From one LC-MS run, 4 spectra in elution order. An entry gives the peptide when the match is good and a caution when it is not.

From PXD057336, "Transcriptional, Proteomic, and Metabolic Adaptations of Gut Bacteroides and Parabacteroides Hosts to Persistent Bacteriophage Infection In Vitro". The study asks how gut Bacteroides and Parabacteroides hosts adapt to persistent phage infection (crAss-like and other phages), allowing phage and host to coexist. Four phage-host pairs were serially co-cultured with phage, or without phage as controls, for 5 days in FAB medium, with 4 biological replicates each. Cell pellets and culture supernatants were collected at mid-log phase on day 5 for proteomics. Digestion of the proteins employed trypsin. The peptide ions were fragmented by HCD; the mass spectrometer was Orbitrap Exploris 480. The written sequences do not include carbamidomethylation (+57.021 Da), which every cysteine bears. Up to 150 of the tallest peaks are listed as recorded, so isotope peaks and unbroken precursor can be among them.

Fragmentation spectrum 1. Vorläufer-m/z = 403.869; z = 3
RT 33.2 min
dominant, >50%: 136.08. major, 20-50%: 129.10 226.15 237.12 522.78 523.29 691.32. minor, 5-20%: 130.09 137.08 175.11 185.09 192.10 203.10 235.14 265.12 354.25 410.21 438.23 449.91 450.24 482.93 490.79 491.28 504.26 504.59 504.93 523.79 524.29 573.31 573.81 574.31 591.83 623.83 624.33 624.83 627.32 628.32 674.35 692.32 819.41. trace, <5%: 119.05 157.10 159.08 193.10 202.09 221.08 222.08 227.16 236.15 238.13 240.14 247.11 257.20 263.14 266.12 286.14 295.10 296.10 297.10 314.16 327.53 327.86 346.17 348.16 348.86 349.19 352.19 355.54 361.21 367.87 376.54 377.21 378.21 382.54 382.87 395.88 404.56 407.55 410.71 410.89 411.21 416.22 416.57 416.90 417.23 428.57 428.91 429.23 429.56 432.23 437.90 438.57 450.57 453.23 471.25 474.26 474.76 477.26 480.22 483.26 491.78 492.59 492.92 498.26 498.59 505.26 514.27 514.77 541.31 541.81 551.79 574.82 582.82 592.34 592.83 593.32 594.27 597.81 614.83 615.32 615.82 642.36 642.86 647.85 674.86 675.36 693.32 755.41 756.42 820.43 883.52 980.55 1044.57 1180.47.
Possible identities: no confident match

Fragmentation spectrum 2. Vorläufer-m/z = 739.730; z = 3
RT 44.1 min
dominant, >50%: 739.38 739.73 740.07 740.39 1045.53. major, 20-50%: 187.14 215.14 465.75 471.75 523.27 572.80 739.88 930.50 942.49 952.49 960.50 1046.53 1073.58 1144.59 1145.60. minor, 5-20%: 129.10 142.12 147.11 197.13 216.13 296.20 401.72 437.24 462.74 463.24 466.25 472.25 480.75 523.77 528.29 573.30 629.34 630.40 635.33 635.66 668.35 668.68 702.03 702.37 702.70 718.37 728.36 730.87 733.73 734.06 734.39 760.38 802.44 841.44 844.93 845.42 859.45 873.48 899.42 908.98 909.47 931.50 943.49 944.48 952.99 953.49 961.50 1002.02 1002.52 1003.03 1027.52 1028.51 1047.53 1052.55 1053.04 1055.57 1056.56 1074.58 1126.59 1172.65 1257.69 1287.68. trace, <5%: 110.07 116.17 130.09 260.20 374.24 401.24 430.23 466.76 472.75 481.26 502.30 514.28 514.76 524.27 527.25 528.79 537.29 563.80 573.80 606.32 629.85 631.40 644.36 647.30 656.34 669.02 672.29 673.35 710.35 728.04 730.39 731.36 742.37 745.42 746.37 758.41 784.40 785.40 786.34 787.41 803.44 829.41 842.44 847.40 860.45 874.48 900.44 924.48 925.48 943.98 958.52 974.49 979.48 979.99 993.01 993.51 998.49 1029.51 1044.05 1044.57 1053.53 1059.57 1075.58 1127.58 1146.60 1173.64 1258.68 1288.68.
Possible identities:
1. ITVSKDNTTIVN[Deamidated]GAGDKQNIK, 0.99
Identified fragments: 147.11: y1 | 260.20: y2 | 374.24: y3 | 502.30: y4 | 630.40: y5 | 745.42: y6 | 802.44: y7 | 401.72: y7(2+) | 873.48: y8 | 437.24: y8(2+) | 930.50: y9 | 465.75: y9(2+) | 1045.53: y10 | 523.27: y10(2+) | 1144.59: y11 | 572.80: y11(2+) | 1257.69: y12 | 629.34: y12(2+) | 730.39: y14(2+) | 787.41: y15(2+) | 844.93: y16(2+) | 908.98: y17(2+) | 952.49: y18(2+) | 635.33: y18(3+) | 1002.02: y19(2+) | 668.35: y19(3+) | 1052.55: y20(2+) | 702.03: y20(3+) | 215.14: b2 | 401.24: b4 | 644.36: b6 | 758.41: b7 | 859.45: b8 | 430.23: b8(2+) | 960.50: b9 | 480.75: b9(2+) | 1073.58: b10 | 537.29: b10(2+) | 1172.65: b11 | 1287.68: b12 | 979.48: b19(2+) | 129.10: y1-18 | 130.09: y1-17 | 1027.52: y10-18 | 1028.51: y10-17 | 514.76: y10-17(2+) | 1126.59: y11-18 | 563.80: y11-18(2+) | 993.01: y19-18(2+) | 993.51: y19-17(2+) | 197.13: b2-18 | 296.20: b3-18 | 841.44: b8-18 | 942.49: b9-18 | 471.75: b9-18(2+) | 1055.57: b10-18 | 528.29: b10-18(2+) | 728.36: b15-17(2+) | 187.14: a2 | 733.73: prec-18(3+) | 739.73: prec(3+) | 216.13: SK internal | 466.25: y9(2+) 13C | 466.76: y9(2+) 13C2 | 472.25: b9-18(2+) 13C | 472.75: b9-18(2+) 13C2 | 481.26: b9(2+) 13C | 523.77: y10(2+) 13C | 524.27: y10(2+) 13C2 | 573.30: y11(2+) 13C | 573.80: y11(2+) 13C2 | 629.85: y12(2+) 13C | 631.40: y5 13C | 635.66: y18(3+) 13C | 668.68: y19(3+) 13C | 669.02: y19(3+) 13C2 | 702.37: y20(3+) 13C | 702.70: y20(3+) 13C2 | 734.06: prec-18(3+) 13C | 734.39: prec-18(3+) 13C2 | 740.07: prec(3+) 13C | 803.44: y7 13C | 842.44: b8-18 13C | 845.42: y16(2+) 13C | 860.45: b8 13C | 874.48: y8 13C | 909.47: y17(2+) 13C | 931.50: y9 13C | 943.49: b9-18 13C | 944.48: b9-18 13C2 | 952.99: y18(2+) 13C | 953.49: y18(2+) 13C2 | 961.50: b9 13C | 979.99: b19(2+) 13C | 1002.52: y19(2+) 13C | 1003.03: y19(2+) 13C2 | 1029.51: y10-17 13C | 1046.53: y10 13C | 1047.53: y10 13C2 | 1056.56: b10-18 13C | 1074.58: b10 13C | 1075.58: b10 13C2 | 1145.60: y11 13C | 1146.60: y11 13C2 | 1173.64: b11 13C | 1288.68: b12 13C

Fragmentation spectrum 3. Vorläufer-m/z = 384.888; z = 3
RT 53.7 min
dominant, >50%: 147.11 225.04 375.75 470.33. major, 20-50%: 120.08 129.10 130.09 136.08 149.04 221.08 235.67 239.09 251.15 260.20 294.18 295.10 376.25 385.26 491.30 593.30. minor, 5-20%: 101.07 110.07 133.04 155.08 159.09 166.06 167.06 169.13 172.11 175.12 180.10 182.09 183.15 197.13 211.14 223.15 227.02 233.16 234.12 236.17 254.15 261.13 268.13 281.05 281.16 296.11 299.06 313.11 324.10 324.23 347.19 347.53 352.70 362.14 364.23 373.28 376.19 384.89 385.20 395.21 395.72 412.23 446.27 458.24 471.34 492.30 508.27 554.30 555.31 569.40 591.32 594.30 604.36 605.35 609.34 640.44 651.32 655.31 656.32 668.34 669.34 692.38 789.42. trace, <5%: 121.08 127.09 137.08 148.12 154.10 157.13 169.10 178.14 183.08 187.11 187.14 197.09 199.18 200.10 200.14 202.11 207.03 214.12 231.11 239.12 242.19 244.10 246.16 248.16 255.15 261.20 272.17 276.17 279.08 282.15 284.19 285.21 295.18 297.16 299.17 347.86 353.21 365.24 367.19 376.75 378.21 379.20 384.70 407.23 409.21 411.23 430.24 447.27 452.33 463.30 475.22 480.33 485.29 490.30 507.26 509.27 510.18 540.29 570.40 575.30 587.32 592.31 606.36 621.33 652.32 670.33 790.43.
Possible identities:
1. LHIPVYT[Dehydrated]TAR, 0.20
2. LHIPVYTT[Dehydrated]AR, 0.20
Identified fragments for the leading candidate: 175.12: y1 | 246.16: y2 | 430.24: y4 | 593.30: y5 | 297.16: y5(2+) | 692.38: y6 | 789.42: y7 | 395.21: y7(2+) | 347.19: y9(3+) | 251.15: b2 | 364.23: b3 | 412.23: y4-18 | 575.30: y5-18 | 223.15: a2 | 384.89: prec(3+) | 110.07: imm. H | 136.08: imm. Y | 137.08: imm. Y 13C | 347.53: y9(3+) 13C | 347.86: y9(3+) 13C2 | 365.24: b3 13C | 395.72: y7(2+) 13C | 594.30: y5 13C | 790.43: y7 13C

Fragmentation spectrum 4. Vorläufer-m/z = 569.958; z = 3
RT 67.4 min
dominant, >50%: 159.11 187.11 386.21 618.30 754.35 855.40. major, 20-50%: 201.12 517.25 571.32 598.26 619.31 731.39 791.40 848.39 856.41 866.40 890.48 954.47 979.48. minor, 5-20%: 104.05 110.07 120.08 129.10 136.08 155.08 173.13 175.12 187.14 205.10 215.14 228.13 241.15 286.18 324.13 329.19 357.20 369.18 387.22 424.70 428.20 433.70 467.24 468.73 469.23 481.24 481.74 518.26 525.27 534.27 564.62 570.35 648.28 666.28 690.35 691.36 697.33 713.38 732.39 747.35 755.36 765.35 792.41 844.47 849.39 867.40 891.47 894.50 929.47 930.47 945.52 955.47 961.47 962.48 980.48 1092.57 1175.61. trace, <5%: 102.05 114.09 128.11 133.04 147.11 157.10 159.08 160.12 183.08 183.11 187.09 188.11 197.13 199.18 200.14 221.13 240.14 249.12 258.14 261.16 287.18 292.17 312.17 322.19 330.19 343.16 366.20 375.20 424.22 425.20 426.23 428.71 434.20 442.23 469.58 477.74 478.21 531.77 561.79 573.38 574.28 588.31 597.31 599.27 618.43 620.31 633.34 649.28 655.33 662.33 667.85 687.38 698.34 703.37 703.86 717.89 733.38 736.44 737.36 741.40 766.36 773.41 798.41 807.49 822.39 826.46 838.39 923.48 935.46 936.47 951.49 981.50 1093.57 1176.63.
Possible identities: unidentified